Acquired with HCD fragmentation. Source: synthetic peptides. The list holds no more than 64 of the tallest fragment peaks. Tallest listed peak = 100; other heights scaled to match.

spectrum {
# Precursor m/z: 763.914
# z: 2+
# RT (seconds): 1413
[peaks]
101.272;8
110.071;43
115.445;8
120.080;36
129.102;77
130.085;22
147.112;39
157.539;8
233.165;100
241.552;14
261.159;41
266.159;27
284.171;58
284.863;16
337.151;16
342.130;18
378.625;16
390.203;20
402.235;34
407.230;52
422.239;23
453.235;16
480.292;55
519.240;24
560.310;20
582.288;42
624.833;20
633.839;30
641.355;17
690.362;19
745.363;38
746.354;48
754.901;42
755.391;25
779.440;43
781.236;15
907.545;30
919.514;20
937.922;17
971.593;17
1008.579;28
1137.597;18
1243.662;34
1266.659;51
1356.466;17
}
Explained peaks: y1 +K at 147.112 | y2 +H at 284.171 | y4 +PV at 480.292 | y7 +GIE at 779.440 | y8 +K at 907.545 | y9 +T at 1008.579 | y11 +EE at 1266.659 | y11²⁺ at 633.839 | b2 +FI at 261.159 | b3 +E at 390.203 | b4 +E at 519.240 | b11 at 1243.662 | y1-H2O at 129.102 | y1-NH3 at 130.085 | y2-H2O at 266.159 | y10-H2O²⁺ at 560.310 | y11-H2O²⁺ at 624.833 | a2 at 233.165 | precursor-H2O²⁺ at 754.901 | precursor-NH3²⁺ at 755.391 | imm. H at 110.071 | imm. F at 120.080
Top candidate: FIEETKGIEPVHK
Probability: 99%
Chemical formula: C70H111N17O21; Theoretical neutral mass: 1525.8140 Da; Explained intensity: 64%